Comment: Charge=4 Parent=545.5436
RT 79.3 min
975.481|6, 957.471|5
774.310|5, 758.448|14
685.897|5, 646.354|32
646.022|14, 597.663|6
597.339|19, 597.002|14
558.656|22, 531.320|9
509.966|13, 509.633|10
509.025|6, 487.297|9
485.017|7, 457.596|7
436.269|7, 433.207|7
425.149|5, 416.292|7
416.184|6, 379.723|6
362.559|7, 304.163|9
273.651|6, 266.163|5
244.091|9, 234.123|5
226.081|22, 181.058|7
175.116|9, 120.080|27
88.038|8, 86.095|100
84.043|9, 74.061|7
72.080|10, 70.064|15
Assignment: ENFDFRPGMITINLDLKR (0.99)
PTMs: none; Elemental formula: C97H155N27O28S; Precursor mass error: +9.0 ppm; Matched intensity: 80%; Observed mass: 2178.145 Da; Order not fixed by the main ion series: E1-N2, P7-M9, I10-T11, N13-L14, L16-K17
Ions assigned: {"70.064": "P immonium", "74.061": "T immonium", "84.043": "E-H2O immonium", "86.095": "L/I immonium", "88.038": "D immonium", "120.080": "F immonium", "175.116": "y1", "226.081": "b2-H2O", "244.091": "b2", "266.163": "y4^2", "362.559": "y9^3", "379.723": "y6^2", "416.292": "y3", "436.269": "y7^2", "457.596": "y12^3", "509.633": "y13^3", "509.966": "y13^3+i", "531.320": "y4", "558.656": "y14^3", "597.002": "y15^3", "597.339": "y15^3+i", "646.022": "y16^3", "646.354": "y16^3+i", "685.897": "y12^2", "758.448": "y6"}

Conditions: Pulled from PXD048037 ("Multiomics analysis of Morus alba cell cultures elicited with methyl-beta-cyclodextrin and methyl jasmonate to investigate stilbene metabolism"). The biological material was derived from Morus alba. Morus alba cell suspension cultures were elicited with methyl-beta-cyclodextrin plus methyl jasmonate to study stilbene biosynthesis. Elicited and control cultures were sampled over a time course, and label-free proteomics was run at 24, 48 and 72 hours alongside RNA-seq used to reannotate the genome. The sample was digested using trypsin. The measurements used 6550 iFunnel Q-TOF LC/MS as the mass spectrometer and CID for fragmentation.